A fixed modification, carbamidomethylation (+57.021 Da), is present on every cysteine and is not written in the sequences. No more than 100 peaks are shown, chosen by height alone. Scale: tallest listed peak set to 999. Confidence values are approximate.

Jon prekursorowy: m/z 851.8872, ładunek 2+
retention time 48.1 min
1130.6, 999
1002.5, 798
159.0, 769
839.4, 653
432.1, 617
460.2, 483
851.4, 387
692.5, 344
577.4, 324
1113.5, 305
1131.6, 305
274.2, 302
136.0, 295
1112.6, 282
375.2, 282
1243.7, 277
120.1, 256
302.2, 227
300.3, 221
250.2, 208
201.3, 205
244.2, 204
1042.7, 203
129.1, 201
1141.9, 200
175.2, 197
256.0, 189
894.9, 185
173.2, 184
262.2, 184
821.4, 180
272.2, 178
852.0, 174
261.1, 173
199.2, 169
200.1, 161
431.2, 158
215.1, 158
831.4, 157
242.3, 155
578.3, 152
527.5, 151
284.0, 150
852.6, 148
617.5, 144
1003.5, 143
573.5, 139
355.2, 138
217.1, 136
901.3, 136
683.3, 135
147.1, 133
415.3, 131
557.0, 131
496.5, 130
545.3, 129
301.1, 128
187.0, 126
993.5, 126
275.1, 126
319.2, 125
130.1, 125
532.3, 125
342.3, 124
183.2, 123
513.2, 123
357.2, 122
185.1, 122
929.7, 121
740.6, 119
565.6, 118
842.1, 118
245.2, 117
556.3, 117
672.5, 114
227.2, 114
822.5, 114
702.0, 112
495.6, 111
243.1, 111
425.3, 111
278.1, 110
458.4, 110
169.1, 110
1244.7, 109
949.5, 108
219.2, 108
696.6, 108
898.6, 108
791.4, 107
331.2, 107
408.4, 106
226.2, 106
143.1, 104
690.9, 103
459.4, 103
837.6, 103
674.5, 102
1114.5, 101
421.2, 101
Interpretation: ASDWIQYFDSDSLR (confidence 99%)
PTMs: none
Formula: C76H107N19O26
Precursor mass error: -2.1 ppm
Cleavages seen: 9 of 13
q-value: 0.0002
From protein: Methionine--tRNA ligase (metG, P57210)
Protein positions: 343-356
Neutral mass: 1701.760 Da
Matched peaks:
120.1  imm(F)
175.2  y1+
274.2  b3+
375.2  y3+
460.2  b4+
545.3  a5+
577.4  y5+
578.3  y5+ isotope
683.3  b6-H2O+
692.5  y6+
821.4  y7-H2O+
822.5  y7-H2O+ isotope
839.4  y7+
993.5  b8-H2O+
1002.5  y8+
1003.5  y8+ isotope
1113.5  y9-NH3+
1114.5  y9-NH3+ isotope
1130.6  y9+
1131.6  y9+ isotope
1243.7  y10+
1244.7  y10+ isotope

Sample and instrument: Organism of origin: Buchnera aphidicola str. APS (Acyrthosiphon pisum). Protein cleavage by trypsin. Measurements were performed with Orbitrap Fusion as the instrument. Fragment masses are of low resolution, good to about 0.5 m/z.